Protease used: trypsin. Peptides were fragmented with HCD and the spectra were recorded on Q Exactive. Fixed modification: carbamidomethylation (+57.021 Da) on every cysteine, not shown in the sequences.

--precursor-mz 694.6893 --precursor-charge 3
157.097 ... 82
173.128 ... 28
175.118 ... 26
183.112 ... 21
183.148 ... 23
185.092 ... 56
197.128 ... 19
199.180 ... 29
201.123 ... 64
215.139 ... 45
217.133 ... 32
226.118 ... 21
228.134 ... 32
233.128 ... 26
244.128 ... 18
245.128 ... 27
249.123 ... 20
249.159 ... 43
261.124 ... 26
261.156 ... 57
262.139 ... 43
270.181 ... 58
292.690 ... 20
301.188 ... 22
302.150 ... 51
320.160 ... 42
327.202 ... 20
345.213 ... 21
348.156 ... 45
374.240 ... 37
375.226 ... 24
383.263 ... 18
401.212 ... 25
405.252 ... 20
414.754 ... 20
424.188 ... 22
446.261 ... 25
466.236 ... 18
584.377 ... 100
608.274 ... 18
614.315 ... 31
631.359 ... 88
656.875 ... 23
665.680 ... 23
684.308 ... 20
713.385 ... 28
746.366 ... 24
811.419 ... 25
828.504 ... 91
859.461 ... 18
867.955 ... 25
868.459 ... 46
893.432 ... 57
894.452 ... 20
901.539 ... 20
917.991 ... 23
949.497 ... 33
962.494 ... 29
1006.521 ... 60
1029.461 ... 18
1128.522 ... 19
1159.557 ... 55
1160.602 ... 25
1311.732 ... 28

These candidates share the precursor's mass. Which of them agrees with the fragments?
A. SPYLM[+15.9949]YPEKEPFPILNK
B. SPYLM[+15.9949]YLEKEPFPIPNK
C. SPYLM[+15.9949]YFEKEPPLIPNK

Answer A: SPYLM[+15.9949]YPEKEPFPILNK.

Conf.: very strong, 99%
Labelled peaks: 261.156 y2; 374.240 y3; 584.377 y5; 292.690 y5 2+; 828.504 y7; 414.754 y7 2+; 1311.732 y11; 811.419 y13 2+; 867.955 y14 2+; 949.497 y15 2+; 665.680 y16 3+; 185.092 b2; 348.156 b3; 608.274 b5; 244.128 y2-NH3; 157.097 a2; 320.160 a3; 424.188 YLM[+15.9949] internal; 684.308 PYLM[+15.9949]Y internal; 868.459 y14 2+ isotope